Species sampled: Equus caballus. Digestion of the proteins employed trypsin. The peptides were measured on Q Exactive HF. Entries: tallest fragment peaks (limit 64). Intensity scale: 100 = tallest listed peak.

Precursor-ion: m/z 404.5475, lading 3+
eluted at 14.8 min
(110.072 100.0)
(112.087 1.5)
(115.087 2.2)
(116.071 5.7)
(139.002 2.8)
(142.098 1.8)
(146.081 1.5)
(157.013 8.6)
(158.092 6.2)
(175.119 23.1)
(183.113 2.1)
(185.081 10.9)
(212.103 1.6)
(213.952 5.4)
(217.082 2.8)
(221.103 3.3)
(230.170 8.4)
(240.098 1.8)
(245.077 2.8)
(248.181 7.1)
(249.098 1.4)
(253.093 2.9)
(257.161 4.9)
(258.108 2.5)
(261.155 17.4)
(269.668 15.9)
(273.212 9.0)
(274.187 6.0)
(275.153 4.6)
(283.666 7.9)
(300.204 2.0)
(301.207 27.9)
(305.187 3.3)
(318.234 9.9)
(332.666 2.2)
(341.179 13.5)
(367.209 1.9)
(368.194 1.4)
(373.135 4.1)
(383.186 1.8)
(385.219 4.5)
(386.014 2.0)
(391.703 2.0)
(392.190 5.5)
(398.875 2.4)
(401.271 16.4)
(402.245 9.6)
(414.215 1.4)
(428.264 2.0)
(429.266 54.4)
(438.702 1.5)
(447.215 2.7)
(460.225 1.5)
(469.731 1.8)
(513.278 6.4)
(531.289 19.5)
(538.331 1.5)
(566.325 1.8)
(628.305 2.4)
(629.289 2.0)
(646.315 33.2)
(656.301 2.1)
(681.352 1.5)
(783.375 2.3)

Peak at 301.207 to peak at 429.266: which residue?
The difference is 128.059, which corresponds to glutamine (Q), residue mass 128.059.

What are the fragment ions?
y1+ (175.119), y2+ (274.187), y3+ (402.245), y4+ (531.289), y5+ (646.315), y6+ (783.375), y6++ (392.190), b1+ (301.207), b2+ (429.266), b3+ (566.325), b3++ (283.666), b4+ (681.352), b4++ (341.179), b6++ (469.731), y1-NH3+ (158.092), y2-NH3+ (257.161), y3-NH3+ (385.219), y4-H2O+ (513.278), y5-H2O+ (628.305), y5-NH3+ (629.289), y6-H2O++ (383.186), y7-H2O++ (447.215), b3-NH3++ (275.153), b4-NH3++ (332.666), a1+ (273.212), a2+ (401.271), a3+ (538.331), prec-NH3+++ (398.875), internal-DE-CO (217.082), internal-EQ-H2O (240.098), internal-DE (245.077), internal-HD (253.093), internal-EQ (258.108), internal-DEQ (373.135), immonium H (110.072), immonium R-NH3 (112.087), tag ion (230.170)

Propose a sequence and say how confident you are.
(+229.16)-AQHDEQVR
Probability correct: 99%

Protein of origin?
Lamin-B2 (LMNB2, A0A3Q2HU54), residues 264 to 271.